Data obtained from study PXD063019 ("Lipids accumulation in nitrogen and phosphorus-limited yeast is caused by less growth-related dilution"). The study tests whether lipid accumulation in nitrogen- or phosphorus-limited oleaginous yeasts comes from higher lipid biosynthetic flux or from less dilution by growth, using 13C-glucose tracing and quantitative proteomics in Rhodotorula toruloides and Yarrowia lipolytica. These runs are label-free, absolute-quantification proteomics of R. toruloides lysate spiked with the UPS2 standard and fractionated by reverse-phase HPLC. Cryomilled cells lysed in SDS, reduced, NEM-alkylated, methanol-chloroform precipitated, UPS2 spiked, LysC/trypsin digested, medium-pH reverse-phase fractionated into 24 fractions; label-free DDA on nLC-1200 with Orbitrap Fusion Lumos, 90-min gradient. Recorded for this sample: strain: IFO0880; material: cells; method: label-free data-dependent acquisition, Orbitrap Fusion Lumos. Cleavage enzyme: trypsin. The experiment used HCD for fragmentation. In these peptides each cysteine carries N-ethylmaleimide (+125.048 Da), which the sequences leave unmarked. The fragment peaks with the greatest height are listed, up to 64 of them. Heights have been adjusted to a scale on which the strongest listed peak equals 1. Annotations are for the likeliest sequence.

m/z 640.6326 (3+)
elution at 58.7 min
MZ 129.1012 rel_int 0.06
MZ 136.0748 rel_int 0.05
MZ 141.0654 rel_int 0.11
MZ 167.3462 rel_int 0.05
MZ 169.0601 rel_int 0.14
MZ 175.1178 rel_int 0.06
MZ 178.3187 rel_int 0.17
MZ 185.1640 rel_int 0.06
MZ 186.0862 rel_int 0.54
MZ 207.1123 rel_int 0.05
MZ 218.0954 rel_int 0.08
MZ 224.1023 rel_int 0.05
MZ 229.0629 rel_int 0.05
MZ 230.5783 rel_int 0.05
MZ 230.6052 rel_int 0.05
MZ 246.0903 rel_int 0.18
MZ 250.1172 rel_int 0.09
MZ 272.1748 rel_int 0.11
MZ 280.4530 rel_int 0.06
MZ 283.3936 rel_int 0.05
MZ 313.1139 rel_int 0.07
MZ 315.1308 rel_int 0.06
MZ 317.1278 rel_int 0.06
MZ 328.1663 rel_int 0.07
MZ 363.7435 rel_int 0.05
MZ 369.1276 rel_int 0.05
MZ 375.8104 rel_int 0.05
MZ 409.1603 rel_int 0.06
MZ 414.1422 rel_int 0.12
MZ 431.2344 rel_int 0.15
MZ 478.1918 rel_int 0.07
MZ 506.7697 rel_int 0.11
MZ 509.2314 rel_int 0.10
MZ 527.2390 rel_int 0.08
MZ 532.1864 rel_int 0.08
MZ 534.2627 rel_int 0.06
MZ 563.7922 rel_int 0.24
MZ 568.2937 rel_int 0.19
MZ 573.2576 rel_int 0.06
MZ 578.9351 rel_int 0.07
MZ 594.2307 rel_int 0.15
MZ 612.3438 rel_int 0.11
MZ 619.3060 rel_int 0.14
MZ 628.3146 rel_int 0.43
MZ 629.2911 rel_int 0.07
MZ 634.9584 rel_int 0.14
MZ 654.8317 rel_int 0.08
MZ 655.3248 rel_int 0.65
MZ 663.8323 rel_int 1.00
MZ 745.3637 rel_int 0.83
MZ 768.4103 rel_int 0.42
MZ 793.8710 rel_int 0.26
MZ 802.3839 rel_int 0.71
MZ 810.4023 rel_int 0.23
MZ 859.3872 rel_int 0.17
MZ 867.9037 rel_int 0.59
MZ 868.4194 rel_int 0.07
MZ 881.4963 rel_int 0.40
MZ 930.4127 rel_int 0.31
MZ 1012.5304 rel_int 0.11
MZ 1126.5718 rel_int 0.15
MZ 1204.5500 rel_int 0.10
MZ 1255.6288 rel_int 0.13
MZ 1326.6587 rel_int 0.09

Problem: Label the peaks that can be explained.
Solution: 175.1178 [y1]; 431.2344 [y4]; 568.2937 [y5]; 655.3248 [y6]; 328.1663 [y6++]; 768.4103 [y7]; 881.4963 [y8]; 1012.5304 [y9]; 506.7697 [y9++]; 1126.5718 [y10]; 563.7922 [y10++]; 1255.6288 [y11]; 628.3146 [y11++]; 1326.6587 [y12]; 663.8323 [y12++]; 745.3637 [y13++]; 802.3839 [y14++]; 867.9037 [y15++]; 578.9351 [y15+++]; 186.0862 [b2]; 317.1278 [b3]; 594.2307 [b5]; 619.3060 [y11-H2O++]; 654.8317 [y12-H2O++]; 793.8710 [y14-NH3++]; 859.3872 [y15-NH3++]; 169.0601 [b2-NH3]; 414.1422 [b4-NH3]; 634.9584 [precursor-NH3+++]; 218.0954 [NM-CO internal]; 246.0903 [NM internal]; 315.1308 [AEN internal]; 478.1918 [NYAE internal]; 136.0748 [immonium Y]

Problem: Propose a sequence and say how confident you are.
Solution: ANMNYAENMLLSHANAR
Probability: 99%